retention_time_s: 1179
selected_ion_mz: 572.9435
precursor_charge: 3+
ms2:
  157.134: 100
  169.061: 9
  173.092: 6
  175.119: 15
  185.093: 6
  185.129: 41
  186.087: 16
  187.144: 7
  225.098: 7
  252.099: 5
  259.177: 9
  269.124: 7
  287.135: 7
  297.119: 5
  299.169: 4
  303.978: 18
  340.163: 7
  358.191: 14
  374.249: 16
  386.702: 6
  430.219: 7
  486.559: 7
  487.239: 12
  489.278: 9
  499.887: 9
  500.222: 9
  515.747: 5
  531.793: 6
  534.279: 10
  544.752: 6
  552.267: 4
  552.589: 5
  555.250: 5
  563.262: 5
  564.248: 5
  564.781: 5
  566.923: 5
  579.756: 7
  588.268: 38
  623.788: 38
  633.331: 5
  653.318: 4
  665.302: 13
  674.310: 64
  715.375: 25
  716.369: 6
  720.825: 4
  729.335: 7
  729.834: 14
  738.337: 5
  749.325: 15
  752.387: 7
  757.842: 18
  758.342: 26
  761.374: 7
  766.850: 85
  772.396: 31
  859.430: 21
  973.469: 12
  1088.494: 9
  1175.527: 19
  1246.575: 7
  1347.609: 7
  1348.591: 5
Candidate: ALGQTASDNSGPEDAKR, 0.99
Mods: none; Calculated monoisotopic mass: 1715.8075 Da; Precursor error: +0.7 ppm; Bond coverage: 13 of 16; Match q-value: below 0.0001; Organism: Bos taurus; Measured neutral mass: 1715.809 Da; Order taken from the database: A1-L2, P12-E13, A15-K16
Ion assignments:
  175.119 y1
  374.249 y3
  489.278 y4
  715.375 y6
  358.191 y6^2
  772.396 y7
  386.702 y7^2
  859.430 y8
  430.219 y8^2
  973.469 y9
  487.239 y9^2
  1088.494 y10
  544.752 y10^2
  1175.527 y11
  588.268 y11^2
  1246.575 y12
  623.788 y12^2
  1347.609 y13
  674.310 y13^2
  738.337 y14^2
  766.850 y15^2
  185.129 b2
  579.756 y11-NH3^2
  665.302 y13-H2O^2
  729.335 y14-H2O^2
  757.842 y15-H2O^2
  758.342 y15-NH3^2
  157.134 a2
  173.092 TA internal
  186.087 GQ internal
  269.124 GQT-H2O internal
  287.135 GQT internal
  299.169 LGQ internal

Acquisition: The specimen is from Bos taurus. Conditions of this sample: material: testes parenchyma. The digesting enzyme was trypsin. The fragmentation method was HCD, and the measurements were made on Q Exactive.